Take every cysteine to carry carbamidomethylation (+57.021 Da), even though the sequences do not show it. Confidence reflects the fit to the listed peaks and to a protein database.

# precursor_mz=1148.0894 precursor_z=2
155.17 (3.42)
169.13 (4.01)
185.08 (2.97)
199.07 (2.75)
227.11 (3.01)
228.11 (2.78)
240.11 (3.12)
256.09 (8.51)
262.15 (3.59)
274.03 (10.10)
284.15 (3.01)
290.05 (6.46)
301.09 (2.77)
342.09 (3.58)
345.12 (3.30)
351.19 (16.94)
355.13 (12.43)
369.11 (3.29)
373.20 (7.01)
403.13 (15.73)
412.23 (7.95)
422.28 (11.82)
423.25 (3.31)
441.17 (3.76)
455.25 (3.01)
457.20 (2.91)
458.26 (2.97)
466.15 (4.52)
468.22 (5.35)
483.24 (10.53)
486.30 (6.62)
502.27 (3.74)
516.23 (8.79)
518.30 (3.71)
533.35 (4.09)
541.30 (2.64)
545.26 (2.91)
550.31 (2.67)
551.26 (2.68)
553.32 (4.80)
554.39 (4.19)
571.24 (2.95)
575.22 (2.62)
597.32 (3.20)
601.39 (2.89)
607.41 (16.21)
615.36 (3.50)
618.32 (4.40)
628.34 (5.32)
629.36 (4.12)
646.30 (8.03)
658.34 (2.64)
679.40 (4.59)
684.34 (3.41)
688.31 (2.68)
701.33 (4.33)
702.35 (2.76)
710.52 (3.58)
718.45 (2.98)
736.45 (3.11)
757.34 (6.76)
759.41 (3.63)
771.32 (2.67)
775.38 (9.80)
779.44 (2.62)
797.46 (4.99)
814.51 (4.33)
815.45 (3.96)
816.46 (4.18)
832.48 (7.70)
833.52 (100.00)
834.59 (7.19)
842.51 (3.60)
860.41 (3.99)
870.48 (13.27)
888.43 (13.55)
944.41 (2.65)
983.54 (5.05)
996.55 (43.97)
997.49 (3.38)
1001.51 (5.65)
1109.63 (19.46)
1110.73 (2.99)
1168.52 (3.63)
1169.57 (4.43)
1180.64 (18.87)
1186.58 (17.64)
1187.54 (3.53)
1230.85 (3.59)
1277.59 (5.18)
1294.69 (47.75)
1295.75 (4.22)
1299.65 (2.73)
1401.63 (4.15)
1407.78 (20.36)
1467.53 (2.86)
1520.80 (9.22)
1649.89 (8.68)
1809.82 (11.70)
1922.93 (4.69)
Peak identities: 155.17 y1 +K[+8.0142], 351.19 y3 +PV, 422.28 y4 +A, 550.31 y5 +Q, 607.41 y6 +G, 736.45 y7 +E, 833.52 y8 +P, 996.55 y9 +Y, 1109.63 y10 +L, 1180.64 y11 +A, 1294.69 y12 +N, 1407.78 y13 +I, 1520.80 y14 +L, 1649.89 y15 +E, 1809.82 y16 +C, 1922.93 y17 +L, 274.03 b3 +DGT, 373.20 b4 +V, 486.30 b5 +L, 646.30 b6 +C, 775.38 b7 +E, 888.43 b8 +L, 1001.51 b9 +I, 1186.58 b11 +NA, 1299.65 b12 +L, 533.35 y5-NH3, 718.45 y7-H2O, 1277.59 y12-NH3, 256.09 b3-H2O, 355.13 b4-H2O, 468.22 b5-H2O, 628.34 b6-H2O, 757.34 b7-H2O, 870.48 b8-H2O, 983.54 b9-H2O, 1168.52 b11-H2O, 1169.57 b11-NH3, 345.12 a4, 458.26 a5, 618.32 a6, 860.41 a8, 423.25 y4 iso1, 834.59 y8 iso1, 997.49 y9 iso1, 1110.73 y10 iso1, 1187.54 b11 iso1, 1295.75 y12 iso1
Best match: DGTVLCELINALYPEGQAPVK[+8.0142]
How sure: 99%
Not ruled out: none in contention
Modified residues: a heavy SILAC label on K21 | Formula: C95[13C]6H163N23[15N]2O33S | Theoretical neutral mass: 2294.1708 Da | Error: -2.8 ppm | Intensity explained: 71% | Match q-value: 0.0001 | Taxon: Homo sapiens | Observed mass: 2294.164 Da | Residues the ladder does not order: D1-T3, P19-V20

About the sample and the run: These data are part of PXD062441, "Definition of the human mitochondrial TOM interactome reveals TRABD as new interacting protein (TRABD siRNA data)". This sample is of Homo sapiens origin. Sample details: strain: HEK293 Flp-In T-REx; material: whole cell lysate; medium: SILAC DMEM high glucose with 10% dialyzed FBS; time: 72 h after siRNA transfection; silac mix: TRABD siRNA versus non-targeting siRNA. Proteolysis: trypsin. Acquisition details: instrument Orbitrap Ascend, fragmentation HCD. Fragment m/z values are accurate only to about 0.5.